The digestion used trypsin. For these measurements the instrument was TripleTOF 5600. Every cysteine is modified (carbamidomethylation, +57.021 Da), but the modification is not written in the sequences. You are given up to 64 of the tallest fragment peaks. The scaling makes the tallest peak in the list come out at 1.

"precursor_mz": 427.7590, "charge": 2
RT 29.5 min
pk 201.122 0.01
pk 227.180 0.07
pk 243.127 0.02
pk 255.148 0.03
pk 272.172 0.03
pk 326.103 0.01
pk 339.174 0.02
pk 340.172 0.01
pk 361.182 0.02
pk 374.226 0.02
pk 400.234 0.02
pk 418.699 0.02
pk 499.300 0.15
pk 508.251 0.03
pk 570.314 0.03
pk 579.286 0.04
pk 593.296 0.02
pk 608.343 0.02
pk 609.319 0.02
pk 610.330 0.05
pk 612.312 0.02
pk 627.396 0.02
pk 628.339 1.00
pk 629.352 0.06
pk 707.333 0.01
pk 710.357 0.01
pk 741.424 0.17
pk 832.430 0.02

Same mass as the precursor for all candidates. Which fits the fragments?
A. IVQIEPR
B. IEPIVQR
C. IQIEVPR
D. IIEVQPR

D, which is IIEVQPR. Matched ions (b and y): 2 for A, 1 for B, 2 for C and 6 for D.

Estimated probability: 95%
Labelled peaks:
628.339,y5
741.424,y6
499.300,y4
227.180,b2
610.330,y5-H2O
255.148,y2-NH3
272.172,y2
400.234,y3